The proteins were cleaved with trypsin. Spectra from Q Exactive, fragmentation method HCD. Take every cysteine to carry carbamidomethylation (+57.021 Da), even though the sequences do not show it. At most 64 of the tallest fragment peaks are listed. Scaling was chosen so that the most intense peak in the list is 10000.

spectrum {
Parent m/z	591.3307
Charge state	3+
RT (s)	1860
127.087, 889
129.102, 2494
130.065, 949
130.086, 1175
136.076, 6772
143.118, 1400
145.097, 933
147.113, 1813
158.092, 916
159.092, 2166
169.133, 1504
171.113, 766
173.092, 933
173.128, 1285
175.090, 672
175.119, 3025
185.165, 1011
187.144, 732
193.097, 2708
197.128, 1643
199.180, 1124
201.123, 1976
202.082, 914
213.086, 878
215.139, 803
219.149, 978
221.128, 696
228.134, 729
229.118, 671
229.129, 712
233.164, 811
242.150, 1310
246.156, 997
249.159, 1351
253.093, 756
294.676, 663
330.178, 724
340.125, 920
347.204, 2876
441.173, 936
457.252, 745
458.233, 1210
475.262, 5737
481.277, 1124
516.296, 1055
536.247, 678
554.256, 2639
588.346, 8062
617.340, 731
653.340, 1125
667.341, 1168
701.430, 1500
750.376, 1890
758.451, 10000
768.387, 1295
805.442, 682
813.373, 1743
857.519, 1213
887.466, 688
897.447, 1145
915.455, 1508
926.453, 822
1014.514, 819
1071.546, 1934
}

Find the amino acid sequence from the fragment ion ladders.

Precursor (3+) at m/z 591.3307: neutral mass 1770.970 Da.

In the y series, reading runs from the C-terminus and begins at water plus a proton (19.018):
y1 175.119: +156.101 = R
y2 246.156: +71.037 = A
y3 347.204: +101.048 = T
y4 475.262: +128.058 = Q
y5 588.346: +113.084 = L/I
y6 701.430: +113.084 = L/I
y7 758.451: +57.021 = G
y8 857.519: +99.068 = V
Between the last y ion and the whole peptide (MH+): 914.46 = an unassigned stretch

For the b series, read from the N-terminus and start from a proton (1.007):
b2 215.139: +214.132 = a gap that could be L/I + T
b 554.256: +339.117 = an unassigned stretch
b 667.341: +113.085 = L/I
b 768.387: +101.046 = T
b 915.455: +147.068 = F
b 1071.546: +156.091 = a gap that could be R, or G + V

Sequence with mass gaps: [gap 214.132][gap 339.117]LTFVGLLQTAR. L = Leu or Ile.

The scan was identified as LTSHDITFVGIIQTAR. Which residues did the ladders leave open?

214.132 = LT (calculated 214.132)
339.117 = SHD (calculated 339.118)
Its calculated mass is 1770.963 Da, and the precursor gives 1770.970.

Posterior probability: 0.99
Assignments: 175.12 = y1, 246.16 = y2, 347.20 = y3, 475.26 = y4, 588.35 = y5, 294.68 = y5²⁺, 701.43 = y6, 758.45 = y7, 857.52 = y8, 215.14 = b2, 554.26 = b5, 667.34 = b6, 768.39 = b7, 915.46 = b8, 458.23 = b8²⁺, 1071.55 = b10, 158.09 = y1-NH3, 229.13 = y2-NH3, 330.18 = y3-NH3, 457.25 = y4-H2O, 197.13 = b2-H2O, 536.25 = b5-H2O, 750.38 = b7-H2O, 897.45 = b8-H2O, 187.14 = a2, 887.47 = a8, 143.12 = int. GI-CO, 145.10 = int. TA-CO, 171.11 = int. GI, 173.09 = int. TA, 201.12 = int. DI-CO, 229.12 = int. DI, 242.15 = int. IQ, 253.09 = int. HD, 340.13 = int. SHD, 441.17 = int. TSHD